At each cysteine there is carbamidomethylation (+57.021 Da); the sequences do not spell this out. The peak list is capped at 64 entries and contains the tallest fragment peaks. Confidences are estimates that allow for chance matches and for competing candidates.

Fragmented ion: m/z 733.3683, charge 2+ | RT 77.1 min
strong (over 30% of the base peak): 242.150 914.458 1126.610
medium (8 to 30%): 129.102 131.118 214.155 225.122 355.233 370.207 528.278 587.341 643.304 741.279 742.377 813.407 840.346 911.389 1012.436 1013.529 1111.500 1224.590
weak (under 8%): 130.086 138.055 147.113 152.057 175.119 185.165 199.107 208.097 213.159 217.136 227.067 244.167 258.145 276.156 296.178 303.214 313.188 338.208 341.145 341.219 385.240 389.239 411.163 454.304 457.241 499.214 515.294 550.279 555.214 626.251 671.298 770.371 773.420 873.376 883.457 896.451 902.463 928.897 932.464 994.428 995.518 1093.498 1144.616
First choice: IQIVTAVDASGS[+79.9663]PK
Chance of being right: 0.99
Formula: C60H105N16O24P | Theoretical neutral mass: 1464.7225 Da | Bond coverage: 11 of 13 | Species: Homo sapiens | Observed mass: 1464.722 Da | Order not shown by the fragments: I1-Q2, S10-G11
Explained peaks:
b2	242.150
y10-H3PO4	914.458
y12-H3PO4	1126.610
y11-H3PO4	1013.529
b3	355.233
y10	1012.436
b2-NH3	225.122
y12	1224.590
y11	1111.500
y9-H3PO4	813.407
y6-H3PO4	528.278
y7-H3PO4	643.304
y8-H3PO4	742.377
y8	840.346
y9	911.389
a2	214.155
y1-H2O	129.102
y7	741.279
y4-H3PO4	370.207
y5-H3PO4	457.241
y6	626.251
y2	244.167
internal-IV-CO	185.165
y1	147.113
y3-H3PO4	313.188
y5	555.214
y3	411.163
internal-QIV	341.219
y1-NH3	130.086
internal-IV	213.159
b4	454.304
y11-H2O	1093.498
b3-NH3	338.208
y10-H2O	994.428

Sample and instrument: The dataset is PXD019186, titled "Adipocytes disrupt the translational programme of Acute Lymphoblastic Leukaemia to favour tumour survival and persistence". The sample was taken from Homo sapiens. Recorded for this sample: strain: Nalm-6; material: leukaemia cells isolated from co-culture; health: acute lymphoblastic leukaemia; medium: RPMI 1640 with 10% FBS; extract: phosphopeptides (TiO2 enrichment). Digestion protease: trypsin. MS/MS acquired on Q Exactive.